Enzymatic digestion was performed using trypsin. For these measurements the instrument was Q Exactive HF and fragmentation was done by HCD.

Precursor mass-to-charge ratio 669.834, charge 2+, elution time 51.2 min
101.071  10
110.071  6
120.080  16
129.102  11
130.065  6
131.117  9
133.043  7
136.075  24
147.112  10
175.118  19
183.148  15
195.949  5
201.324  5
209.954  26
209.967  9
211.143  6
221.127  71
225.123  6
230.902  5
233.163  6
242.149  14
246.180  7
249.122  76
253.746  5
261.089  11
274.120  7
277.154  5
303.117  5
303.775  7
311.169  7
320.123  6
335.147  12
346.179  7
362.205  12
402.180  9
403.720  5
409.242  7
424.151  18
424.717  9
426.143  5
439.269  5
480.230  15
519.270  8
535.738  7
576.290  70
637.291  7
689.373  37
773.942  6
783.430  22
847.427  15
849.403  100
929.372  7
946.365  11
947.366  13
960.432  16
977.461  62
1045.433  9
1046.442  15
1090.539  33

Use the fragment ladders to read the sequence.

In neutral form, the 2+ precursor at m/z 669.834 has a mass of 1337.653 Da.

y ions: C-terminus first, starting mass water plus a proton (19.018):
y1 175.118: +156.100 = R
y2 335.147: +160.029 = C(+57.02)
y4 519.270: +184.123 = tentatively A + L/I, order unknown
y5 576.290: +57.020 = G
y6 689.373: +113.083 = L/I
y7 849.403: +160.030 = C(+57.02)
y8 977.461: +128.058 = Q
y9 1090.539: +113.078 = L/I
The gap from the last y ion to the whole peptide (MH+) is 248.12, which corresponds to tentatively F + T, order unknown

Here is the b series, read from the N-terminus and starting from a proton (1.007):
b2 249.122: +248.115 = tentatively F + T, order unknown
b3 362.205: +113.083 = L/I

Together the steps give [248.115]LQC[Carbamidomethyl]LG[184.123]C[Carbamidomethyl]R, with each open stretch written as its mass. Mass does not tell L from I, so L stands for either.

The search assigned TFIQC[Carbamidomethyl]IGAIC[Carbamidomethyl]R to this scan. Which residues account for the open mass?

- TF: calculated 248.116, observed 248.115
- AI: calculated 184.121, observed 184.123
The peptide's calculated mass is 1337.658 Da.

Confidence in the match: 99%
Fragment ions: 849.403 -> y7 | 249.122 -> b2 | 221.127 -> a2 | 576.290 -> y5 | 977.461 -> y8 | 689.373 -> y6 | 1090.539 -> y9 | 175.118 -> y1 | 120.080 -> immonium F | 960.432 -> y8-NH3 | 242.149 -> internal IQ | 335.147 -> y2 | 362.205 -> b3 | 101.071 -> immonium Q | 402.180 -> internal IQC[Carbamidomethyl] | 519.270 -> y4 | 133.043 -> immonium C(cam) | 274.120 -> internal C[Carbamidomethyl]I